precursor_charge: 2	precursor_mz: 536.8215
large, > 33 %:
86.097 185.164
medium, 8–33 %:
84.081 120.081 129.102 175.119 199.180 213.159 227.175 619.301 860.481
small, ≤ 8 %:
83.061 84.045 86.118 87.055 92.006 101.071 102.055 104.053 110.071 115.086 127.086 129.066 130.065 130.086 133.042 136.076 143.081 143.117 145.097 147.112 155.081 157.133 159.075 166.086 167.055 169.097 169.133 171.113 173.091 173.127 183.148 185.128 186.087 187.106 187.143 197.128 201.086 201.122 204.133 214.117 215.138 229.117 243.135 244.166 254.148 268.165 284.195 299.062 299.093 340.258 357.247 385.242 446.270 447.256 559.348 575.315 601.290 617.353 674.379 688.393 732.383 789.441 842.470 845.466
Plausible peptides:
1. VLATLEGLTR (99%)
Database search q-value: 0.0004
Source protein: ABC transporter domain-containing protein (PANT1444_LOCUS2853, A0A7S0E382)
Position in protein: 340-349
Order taken from the database: V1-L2, G7-T9
Annotated peaks: {"y1": 175.119, "y4": 446.270, "y5": 575.315, "y6": 688.393, "y7": 789.441, "y8": 860.481, "b2": 213.159, "b3": 284.195, "b4": 385.242, "y8-H2O": 842.470, "a2": 185.164, "a4": 357.247, "int GL-CO": 143.117, "int AT-CO": 145.097, "int AT-H2O": 155.081, "int LA-CO": 157.133, "int GL": 171.113, "int AT": 173.091, "int LA": 185.128, "int TL-CO": 187.143, "int TL-H2O": 197.128, "int TL": 215.138, "int LE": 243.135, "imm(E-H2O)": 84.045, "imm(L/I)": 86.097, "imm(E)": 102.055}

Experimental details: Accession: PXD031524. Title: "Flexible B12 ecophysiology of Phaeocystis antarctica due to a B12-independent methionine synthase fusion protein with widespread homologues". Sample from Phaeocystis antarctica. Digest: trypsin. Instrument = Q Exactive.